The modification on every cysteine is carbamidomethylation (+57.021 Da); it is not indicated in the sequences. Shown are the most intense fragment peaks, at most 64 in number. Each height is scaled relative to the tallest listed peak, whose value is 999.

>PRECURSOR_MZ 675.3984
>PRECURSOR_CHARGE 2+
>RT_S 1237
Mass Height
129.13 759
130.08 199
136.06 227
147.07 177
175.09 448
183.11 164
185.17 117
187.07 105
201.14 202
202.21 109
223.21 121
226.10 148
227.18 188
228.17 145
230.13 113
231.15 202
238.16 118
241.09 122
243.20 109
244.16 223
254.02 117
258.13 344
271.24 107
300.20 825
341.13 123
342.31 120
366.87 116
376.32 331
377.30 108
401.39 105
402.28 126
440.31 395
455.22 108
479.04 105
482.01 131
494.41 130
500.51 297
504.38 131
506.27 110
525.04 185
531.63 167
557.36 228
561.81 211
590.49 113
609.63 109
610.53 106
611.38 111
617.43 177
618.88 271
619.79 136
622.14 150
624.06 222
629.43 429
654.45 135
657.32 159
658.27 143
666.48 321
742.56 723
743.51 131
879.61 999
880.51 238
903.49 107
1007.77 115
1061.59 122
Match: INDKHIEVIIR (prob. 0.99)
Molecular formula: C60H104N18O17
Monoisotopic mass: 1348.7827 Da
Error: -0.3 ppm
Explained intensity: 36%
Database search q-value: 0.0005
Protein match: DNA-directed RNA polymerase subunit beta' (rpoC, P57145)
Neutral mass: 1348.782 Da
Order not fixed by the main ion series: none
Explained peaks:
175.09 y1
228.17 b2
271.24 y2-NH3
401.39 y3
440.31 y7^2
500.51 y4
504.38 y8^2
618.88 y10^2
629.43 y5
666.48 p-H2O^2
742.56 y6
743.51 y6 13C
879.61 y7
880.51 y7 13C
1007.77 y8

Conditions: Source species: Buchnera aphidicola str. APS (Acyrthosiphon pisum). Conditions of this sample: strain: APS (symbiont of Acyrthosiphon pisum); material: Buchnera cells isolated from pea aphids; host: Acyrthosiphon pisum line LSR1, 4th instar. The protein sample was treated with trypsin for digestion. These spectra were measured on Orbitrap Fusion. Low-resolution MS/MS; allow 0.5 m/z on fragment masses.